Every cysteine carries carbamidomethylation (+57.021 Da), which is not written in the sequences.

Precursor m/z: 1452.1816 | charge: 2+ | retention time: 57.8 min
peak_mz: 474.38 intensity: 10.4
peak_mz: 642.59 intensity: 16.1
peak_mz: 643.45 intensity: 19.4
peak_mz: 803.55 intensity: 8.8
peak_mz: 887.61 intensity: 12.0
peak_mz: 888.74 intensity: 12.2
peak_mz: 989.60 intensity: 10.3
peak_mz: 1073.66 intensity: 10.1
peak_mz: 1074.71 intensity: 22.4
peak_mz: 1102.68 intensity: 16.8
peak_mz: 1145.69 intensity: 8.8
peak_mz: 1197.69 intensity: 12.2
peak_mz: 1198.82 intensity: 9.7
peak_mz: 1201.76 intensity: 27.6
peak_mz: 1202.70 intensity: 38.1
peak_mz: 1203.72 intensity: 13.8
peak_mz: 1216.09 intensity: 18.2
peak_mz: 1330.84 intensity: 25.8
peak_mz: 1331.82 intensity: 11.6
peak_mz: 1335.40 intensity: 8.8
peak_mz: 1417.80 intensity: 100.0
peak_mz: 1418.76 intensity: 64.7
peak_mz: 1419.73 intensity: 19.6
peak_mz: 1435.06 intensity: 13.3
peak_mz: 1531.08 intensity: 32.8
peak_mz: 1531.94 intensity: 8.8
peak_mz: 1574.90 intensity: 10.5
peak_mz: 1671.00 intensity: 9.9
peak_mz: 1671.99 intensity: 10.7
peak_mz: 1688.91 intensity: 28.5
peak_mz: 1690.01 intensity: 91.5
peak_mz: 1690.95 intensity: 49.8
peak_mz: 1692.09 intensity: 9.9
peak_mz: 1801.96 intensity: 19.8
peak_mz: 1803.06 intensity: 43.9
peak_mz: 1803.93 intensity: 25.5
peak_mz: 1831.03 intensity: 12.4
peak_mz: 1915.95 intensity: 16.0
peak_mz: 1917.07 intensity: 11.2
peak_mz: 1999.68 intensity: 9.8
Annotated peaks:
474.38	y4
642.59	y6
887.61	y9
1073.66	y11
1201.76	y13
1330.84	y14
1417.80	y15
1531.08	y16
1688.91	y18
1801.96	y19
803.55	b8
989.60	b10
1102.68	b11
1831.03	b19
1671.00	y18-H2O
1197.69	b12-H2O
1074.71	a11
1803.06	a19
1198.82	b12-H2O iso1
1331.82	y14 iso1
1418.76	y15 iso1
1531.94	y16 iso1
1671.99	y18-H2O iso1
Call: DSGDTVQ(+0.98)VGEIIGTISEGAGESSAPAPTEK (0.75)
Neutral mass: 2902.349 Da

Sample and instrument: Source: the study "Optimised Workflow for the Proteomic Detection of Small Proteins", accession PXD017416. This one is from Bacillus subtilis subsp. subtilis str. 168. Conditions of this sample: strain: 168 trp+; material: cells (intracellular proteins); extract: Lys-C digest; method: LTQ Orbitrap Elite, CID. Fragmentation method: CID. Fragments were measured at unit resolution, so match them within 0.5 m/z.